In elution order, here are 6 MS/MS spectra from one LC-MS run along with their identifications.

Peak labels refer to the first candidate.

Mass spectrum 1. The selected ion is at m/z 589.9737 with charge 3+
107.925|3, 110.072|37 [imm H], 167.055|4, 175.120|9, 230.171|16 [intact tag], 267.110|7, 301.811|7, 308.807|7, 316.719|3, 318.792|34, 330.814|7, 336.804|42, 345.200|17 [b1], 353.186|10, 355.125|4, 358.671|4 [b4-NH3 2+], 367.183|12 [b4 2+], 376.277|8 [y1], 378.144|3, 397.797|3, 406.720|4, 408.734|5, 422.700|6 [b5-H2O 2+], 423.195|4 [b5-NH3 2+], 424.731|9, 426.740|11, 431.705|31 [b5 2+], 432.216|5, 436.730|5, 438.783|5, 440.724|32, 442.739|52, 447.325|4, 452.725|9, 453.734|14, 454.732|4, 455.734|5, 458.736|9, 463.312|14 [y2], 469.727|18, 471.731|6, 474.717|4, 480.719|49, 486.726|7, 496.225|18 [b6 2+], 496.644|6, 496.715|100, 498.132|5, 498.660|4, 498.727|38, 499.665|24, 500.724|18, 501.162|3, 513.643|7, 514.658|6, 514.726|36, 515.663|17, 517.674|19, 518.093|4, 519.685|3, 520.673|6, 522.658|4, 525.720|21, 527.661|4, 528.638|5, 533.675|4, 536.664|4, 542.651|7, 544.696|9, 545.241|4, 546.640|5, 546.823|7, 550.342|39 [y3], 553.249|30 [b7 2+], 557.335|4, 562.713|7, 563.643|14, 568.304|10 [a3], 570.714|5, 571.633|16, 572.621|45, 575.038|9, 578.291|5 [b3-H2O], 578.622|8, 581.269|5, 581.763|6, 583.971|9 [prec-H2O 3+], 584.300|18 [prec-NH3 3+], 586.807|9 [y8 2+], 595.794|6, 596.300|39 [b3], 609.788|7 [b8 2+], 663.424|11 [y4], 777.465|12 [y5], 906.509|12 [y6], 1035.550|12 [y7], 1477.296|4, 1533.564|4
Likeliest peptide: [+229.1629]-N[+0.9840]NHHEENISSK[+229.1629], 95%
Formula: C68[13C]8H120N20[15N]2O26; Theoretical neutral mass: 1766.8953 Da; Share of listed intensity explained: 30%; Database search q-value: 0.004; Observed mass: 1766.899 Da

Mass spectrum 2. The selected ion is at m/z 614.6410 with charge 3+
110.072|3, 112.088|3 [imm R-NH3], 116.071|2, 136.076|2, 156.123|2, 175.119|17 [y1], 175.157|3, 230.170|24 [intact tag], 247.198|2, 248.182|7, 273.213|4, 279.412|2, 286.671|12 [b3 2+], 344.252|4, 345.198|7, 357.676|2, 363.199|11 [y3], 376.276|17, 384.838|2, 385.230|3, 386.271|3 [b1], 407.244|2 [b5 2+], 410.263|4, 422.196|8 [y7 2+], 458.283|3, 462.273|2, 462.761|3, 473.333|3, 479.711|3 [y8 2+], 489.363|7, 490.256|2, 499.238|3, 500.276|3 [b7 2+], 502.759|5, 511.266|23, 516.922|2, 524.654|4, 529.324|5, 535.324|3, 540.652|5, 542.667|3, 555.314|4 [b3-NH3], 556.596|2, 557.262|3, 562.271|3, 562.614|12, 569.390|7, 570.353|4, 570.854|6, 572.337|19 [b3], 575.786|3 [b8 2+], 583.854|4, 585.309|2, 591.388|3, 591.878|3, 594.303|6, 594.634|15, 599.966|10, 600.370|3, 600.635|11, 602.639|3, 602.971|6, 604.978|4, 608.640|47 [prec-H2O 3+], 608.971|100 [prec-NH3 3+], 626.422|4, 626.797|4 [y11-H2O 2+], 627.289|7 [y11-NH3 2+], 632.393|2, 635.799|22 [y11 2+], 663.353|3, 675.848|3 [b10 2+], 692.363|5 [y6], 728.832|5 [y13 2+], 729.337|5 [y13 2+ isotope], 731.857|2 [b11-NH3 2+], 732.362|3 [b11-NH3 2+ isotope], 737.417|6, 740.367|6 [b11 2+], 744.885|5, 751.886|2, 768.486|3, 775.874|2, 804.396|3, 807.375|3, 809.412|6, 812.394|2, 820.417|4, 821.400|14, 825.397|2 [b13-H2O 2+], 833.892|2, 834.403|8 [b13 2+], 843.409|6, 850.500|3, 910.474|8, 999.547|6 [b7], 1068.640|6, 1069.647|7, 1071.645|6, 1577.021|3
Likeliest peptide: [+229.1629]-RADQLADESLESTR with a sodium ion in place of a proton (+21.982 Da); the site is not settled, 90%
Observed mass: 1840.901 Da

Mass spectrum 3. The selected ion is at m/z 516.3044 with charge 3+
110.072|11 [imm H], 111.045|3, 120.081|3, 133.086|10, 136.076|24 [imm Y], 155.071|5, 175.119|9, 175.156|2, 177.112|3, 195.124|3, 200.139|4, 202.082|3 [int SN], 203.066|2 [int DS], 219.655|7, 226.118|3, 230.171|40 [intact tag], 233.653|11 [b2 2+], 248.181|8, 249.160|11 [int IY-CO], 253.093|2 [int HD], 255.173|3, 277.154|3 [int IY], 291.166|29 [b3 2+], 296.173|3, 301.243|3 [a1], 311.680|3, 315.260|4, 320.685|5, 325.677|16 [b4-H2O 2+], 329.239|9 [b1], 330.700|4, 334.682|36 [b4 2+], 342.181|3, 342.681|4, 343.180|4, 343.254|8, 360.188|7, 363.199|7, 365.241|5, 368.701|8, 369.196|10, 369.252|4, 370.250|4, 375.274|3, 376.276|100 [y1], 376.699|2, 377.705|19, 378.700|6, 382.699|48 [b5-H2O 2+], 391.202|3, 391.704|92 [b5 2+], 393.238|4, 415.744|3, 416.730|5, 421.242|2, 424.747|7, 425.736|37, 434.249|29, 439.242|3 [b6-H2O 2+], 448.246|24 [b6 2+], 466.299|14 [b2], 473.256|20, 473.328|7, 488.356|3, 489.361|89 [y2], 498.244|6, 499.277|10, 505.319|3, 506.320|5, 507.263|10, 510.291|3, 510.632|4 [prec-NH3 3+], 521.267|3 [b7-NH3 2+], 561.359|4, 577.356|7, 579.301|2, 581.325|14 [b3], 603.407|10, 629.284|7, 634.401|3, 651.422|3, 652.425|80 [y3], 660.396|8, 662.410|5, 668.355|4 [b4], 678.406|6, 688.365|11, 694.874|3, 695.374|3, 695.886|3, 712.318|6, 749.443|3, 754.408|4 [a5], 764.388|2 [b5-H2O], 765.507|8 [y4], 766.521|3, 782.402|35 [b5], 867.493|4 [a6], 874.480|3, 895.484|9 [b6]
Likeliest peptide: [+229.1629]-VHDSNIYIK[+229.1629], 99%
Formula: C65[13C]8H117N15[15N]2O19; Theoretical neutral mass: 1545.8921 Da; Share of listed intensity explained: 64%; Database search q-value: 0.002; Observed mass: 1545.891 Da

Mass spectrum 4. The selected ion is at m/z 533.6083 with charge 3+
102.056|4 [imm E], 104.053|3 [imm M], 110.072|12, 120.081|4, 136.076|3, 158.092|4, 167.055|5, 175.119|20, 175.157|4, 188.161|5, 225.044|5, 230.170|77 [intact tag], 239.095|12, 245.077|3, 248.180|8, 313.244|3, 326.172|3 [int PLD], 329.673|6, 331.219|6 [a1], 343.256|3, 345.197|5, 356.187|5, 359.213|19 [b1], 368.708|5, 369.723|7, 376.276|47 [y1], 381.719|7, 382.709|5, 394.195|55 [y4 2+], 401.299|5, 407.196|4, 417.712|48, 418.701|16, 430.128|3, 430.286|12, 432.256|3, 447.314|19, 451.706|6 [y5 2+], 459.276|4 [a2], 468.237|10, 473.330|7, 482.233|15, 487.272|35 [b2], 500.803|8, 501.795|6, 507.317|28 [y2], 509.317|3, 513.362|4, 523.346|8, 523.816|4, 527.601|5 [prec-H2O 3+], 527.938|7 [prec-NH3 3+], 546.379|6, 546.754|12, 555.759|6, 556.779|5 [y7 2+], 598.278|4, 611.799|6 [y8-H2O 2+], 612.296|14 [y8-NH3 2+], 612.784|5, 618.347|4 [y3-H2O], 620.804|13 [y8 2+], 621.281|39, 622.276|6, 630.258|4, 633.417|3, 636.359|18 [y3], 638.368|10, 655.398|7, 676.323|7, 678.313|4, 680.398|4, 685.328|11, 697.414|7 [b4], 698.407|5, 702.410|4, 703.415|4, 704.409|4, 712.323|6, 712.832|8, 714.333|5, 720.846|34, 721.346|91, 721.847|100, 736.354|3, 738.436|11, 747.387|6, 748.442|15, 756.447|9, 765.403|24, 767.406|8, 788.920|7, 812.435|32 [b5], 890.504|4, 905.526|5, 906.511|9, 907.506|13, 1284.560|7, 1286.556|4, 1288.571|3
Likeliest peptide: [+229.1629]-EQPLDEEMK[+229.1629] with a sodium ion in place of a proton (+21.982 Da) (unlocalised), 90%
Observed mass: 1597.803 Da

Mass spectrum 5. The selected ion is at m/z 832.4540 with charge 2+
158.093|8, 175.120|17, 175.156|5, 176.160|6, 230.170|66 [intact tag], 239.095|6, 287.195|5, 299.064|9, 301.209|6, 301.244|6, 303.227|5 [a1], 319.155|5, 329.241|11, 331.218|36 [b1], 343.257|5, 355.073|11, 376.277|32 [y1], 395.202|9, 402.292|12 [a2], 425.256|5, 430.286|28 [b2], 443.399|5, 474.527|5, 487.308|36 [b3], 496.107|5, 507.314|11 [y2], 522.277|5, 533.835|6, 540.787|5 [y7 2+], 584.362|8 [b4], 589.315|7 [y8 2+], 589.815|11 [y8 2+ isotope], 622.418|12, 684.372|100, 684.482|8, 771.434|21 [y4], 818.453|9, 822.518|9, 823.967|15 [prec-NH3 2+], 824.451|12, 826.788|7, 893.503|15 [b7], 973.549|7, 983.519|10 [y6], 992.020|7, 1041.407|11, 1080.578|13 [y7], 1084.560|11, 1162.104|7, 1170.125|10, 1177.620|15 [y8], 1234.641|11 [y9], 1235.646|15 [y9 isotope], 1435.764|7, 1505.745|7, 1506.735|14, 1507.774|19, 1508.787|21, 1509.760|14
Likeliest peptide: [+229.1629]-TVGPPPDTYMK[+229.1629], 99%
Formula: C70[13C]8H124N14[15N]2O21S; Theoretical neutral mass: 1662.9057 Da; Share of listed intensity explained: 46%; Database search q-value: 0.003; Observed mass: 1662.893 Da

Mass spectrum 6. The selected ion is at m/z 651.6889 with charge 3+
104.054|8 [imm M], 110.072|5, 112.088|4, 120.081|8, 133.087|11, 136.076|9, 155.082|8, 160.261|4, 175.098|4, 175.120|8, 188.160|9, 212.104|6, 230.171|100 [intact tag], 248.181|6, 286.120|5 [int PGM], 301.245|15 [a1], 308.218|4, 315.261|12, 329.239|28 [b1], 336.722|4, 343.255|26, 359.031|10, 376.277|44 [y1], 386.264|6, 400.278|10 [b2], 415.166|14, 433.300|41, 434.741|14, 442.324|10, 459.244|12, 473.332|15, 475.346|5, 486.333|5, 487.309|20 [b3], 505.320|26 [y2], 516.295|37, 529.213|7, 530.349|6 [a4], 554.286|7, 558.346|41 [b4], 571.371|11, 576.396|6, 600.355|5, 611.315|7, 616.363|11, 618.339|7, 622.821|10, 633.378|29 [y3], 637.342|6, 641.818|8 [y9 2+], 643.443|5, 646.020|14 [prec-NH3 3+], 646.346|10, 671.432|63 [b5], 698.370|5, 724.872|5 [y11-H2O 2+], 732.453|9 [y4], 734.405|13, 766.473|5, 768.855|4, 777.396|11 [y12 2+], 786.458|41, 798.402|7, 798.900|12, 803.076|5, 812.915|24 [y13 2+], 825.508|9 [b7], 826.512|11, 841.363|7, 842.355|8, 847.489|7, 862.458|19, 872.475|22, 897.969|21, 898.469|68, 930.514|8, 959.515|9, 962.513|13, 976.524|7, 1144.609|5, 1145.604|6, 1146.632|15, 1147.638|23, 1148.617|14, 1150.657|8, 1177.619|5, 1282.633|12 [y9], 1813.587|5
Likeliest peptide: [+229.1629]-VASALPGMENVQEK[+229.1629] plus a sodium ion in place of a proton (+21.982 Da), site not determined, 90%
Observed mass: 1952.045 Da

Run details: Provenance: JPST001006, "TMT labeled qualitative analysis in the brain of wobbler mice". The material is from Mus musculus. The study compares brain proteomes of wobbler mice, a model of amyotrophic lateral sclerosis (ALS), with wild-type littermates. Samples were TMT-labelled, pooled and fractionated at high pH; each run is one fraction of the pooled mixture. Sample conditions: material: brain; tmt mix: wobbler and wild type; fraction: 12. Proteins were proteolysed with trypsin. MS/MS acquired on Q Exactive.